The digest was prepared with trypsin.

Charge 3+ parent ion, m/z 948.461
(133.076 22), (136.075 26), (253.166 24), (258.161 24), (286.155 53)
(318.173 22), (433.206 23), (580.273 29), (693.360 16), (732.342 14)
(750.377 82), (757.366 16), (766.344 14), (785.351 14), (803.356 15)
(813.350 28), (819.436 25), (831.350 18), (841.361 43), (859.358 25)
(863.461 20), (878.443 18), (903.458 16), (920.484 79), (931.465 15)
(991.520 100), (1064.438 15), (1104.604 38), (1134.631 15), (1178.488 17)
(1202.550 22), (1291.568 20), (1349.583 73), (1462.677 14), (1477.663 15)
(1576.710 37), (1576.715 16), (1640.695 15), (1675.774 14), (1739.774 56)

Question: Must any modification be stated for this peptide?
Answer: Yes. To be listed: oxidation on M11.

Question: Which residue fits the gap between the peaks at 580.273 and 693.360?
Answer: The gap equals 113.087 and corresponds to leucine or isoleucine (L/I), which has a residue mass of 113.084.

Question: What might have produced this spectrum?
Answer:
- VWLSFTHDTDM(ox)INYLAGIGLFDNGK (confident)

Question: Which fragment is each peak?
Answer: 991.520 -> y10+, 750.377 -> y7+, 920.484 -> y9+, 1349.583 -> b11+, 1739.774 -> b14+, 286.155 -> b2+, 1104.604 -> y11+, 1576.710 -> b13+, 580.273 -> y5+, 136.075 -> Imm-Y, 258.161 -> a2+, 433.206 -> y4+, 1202.550 -> b10+, 863.461 -> y8+, 693.360 -> y6+, 903.458 -> y9-NH3+, 1675.774 -> b14-CH4SO+, 1462.677 -> b12+

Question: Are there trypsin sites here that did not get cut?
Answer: No, none.